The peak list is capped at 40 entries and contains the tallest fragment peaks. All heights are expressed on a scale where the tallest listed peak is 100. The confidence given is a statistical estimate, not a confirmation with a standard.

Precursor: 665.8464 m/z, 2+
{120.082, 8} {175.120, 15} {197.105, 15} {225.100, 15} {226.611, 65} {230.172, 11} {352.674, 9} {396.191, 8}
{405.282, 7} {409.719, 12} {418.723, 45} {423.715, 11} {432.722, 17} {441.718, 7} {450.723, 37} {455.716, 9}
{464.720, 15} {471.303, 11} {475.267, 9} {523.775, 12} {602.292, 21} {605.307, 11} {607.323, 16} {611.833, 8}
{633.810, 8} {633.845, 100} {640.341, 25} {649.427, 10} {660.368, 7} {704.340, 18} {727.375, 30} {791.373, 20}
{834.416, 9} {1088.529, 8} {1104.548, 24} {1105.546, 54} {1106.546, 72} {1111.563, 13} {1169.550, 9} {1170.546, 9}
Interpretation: [+304.2071]-QGM[+15.9949]SPTFSR
Match confidence: 90%
Modifications: a TMTpro tag on the N-terminus and oxidation on M3; Theoretical neutral mass: 1329.6672 Da; Explained intensity: 20%; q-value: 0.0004; Taxon: Mus musculus; Order taken from the database: Q1-S4, P5-S8
Fragment matches: imm. F 120.082 | y1 175.120 | a1 405.282 | y5 607.323 | parent-CH4SO++ 633.845 | b4-CH4SO 660.368 | y8-CH4SO 834.416

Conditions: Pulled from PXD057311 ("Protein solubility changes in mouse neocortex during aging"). Sample: Mus musculus. The proteins underwent trypsin digestion. Run on Orbitrap Exploris 480, fragmented with HCD.